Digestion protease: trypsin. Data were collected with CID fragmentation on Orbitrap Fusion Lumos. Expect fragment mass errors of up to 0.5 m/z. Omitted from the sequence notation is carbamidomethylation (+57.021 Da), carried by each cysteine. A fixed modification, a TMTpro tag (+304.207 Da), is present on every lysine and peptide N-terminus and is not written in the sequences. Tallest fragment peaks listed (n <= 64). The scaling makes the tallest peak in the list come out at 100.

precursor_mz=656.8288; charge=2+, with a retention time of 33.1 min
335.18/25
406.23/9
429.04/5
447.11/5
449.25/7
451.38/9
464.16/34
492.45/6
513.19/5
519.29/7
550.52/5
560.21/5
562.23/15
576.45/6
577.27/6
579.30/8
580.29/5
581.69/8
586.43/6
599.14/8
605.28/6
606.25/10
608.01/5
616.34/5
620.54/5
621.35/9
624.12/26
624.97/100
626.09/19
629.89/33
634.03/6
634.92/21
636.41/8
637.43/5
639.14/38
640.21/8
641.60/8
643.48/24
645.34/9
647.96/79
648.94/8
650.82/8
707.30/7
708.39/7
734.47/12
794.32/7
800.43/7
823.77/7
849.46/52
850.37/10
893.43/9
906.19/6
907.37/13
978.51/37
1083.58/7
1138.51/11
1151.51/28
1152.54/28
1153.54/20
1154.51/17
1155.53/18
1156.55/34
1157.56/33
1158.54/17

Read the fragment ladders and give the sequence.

With m/z 656.8288 and charge 2+, the precursor has a neutral mass of 1311.643 Da.

In the y series, reading runs from the C-terminus and begins at water plus a proton (19.018):
y2 335.18: +316.16 = a mass that would fit C(+57.02) + R
y3 464.16: +128.98 = E
y4 579.30: +115.14 = D
y5 707.30: +128.00 = Q
y6 794.32: +87.02 = S
y7 907.37: +113.05 = L/I
Remainder from the last y ion to MH+: 405.28 = T with the terminal +304.21

b ions: N-terminus first, starting mass one proton (1.007):
b1 406.23: +405.22 = T with the terminal +304.21
b2 519.29: +113.06 = L/I
b3 606.25: +86.96 = S
b4 734.47: +128.22 = Q
b5 849.46: +114.99 = D
b6 978.51: +129.05 = E
b7 1138.51: +160.00 = C(+57.02)
The whole peptide (MH+ - H2O) lies 156.13 above the last b ion, matching R

The peptide comes out as TLSQDECR, calculated mass 1311.641 Da. The masses do not tell L from I, so that choice is not read from the ladders.

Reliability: 0.99
Assigned peaks:
| m/z | ion |
|---|---|
| 335.18 | y2 |
| 406.23 | b1 |
| 447.11 | y3-NH3 |
| 464.16 | y3 |
| 519.29 | b2 |
| 562.23 | y4-NH3 |
| 579.30 | y4 |
| 606.25 | b3 |
| 647.96 | parent-H2O²⁺ |
| 707.30 | y5 |
| 734.47 | b4 |
| 794.32 | y6 |
| 849.46 | b5 |
| 850.37 | b5 isotope |
| 907.37 | y7 |
| 978.51 | b6 |
| 1138.51 | b7 |